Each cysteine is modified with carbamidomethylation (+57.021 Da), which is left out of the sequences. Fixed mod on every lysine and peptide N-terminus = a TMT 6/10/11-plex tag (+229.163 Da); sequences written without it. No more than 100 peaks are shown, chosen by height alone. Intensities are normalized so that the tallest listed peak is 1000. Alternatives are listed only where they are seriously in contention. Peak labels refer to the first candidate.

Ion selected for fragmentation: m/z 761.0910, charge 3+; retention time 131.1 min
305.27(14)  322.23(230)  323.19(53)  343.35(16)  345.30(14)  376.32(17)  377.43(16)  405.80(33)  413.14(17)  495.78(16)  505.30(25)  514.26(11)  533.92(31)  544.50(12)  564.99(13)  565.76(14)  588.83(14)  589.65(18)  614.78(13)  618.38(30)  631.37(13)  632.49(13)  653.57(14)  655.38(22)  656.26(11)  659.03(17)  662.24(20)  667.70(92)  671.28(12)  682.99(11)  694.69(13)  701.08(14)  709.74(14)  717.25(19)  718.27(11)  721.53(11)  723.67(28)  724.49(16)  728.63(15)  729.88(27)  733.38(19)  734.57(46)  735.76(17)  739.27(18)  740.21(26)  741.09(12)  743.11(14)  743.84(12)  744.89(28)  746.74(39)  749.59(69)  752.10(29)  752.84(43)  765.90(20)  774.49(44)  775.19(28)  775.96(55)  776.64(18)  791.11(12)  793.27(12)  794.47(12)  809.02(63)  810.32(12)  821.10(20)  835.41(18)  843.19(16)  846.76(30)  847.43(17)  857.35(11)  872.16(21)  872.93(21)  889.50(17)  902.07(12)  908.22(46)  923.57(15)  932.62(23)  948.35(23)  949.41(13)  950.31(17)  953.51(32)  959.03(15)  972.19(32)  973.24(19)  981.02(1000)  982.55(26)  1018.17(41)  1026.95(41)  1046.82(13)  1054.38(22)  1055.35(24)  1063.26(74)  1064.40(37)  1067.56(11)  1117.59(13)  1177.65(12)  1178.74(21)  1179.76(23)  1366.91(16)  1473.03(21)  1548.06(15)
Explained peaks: 981.02 [b16 2+] | 322.23 [y2] | 667.70 [b10 2+] | 734.57 [y6] | 774.49 [b12 2+] | 405.80 [b5 2+] | 948.35 [y8] | 1054.38 [b17 2+] | 735.76 [y6 13C] | 949.41 [y8 13C]
Sequence: FYGGRPILAELTPVTDFR - 99%
Mods: only the fixed ones
Elemental formula: C104[13C]4H166N25[15N]O28
Monoisotopic mass: 2280.2469 Da
Mass error: +1.9 ppm
Share of listed intensity explained: 44%
Cleavages seen: 5 of 17
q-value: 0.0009
Taxon: Paratrimastix pyriformis
Precursor neutral mass: 2280.251 Da
Residues the ladder does not order: F1-R5, P6-E10, L11-T12, P13-D16

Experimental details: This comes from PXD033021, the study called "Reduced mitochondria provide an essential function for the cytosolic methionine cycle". Organism of origin: Paratrimastix pyriformis. Proteins were digested with trypsin. Instrument used: Orbitrap Fusion. Fragmentation used: CID. Low-resolution MS/MS; allow 0.5 m/z on fragment masses.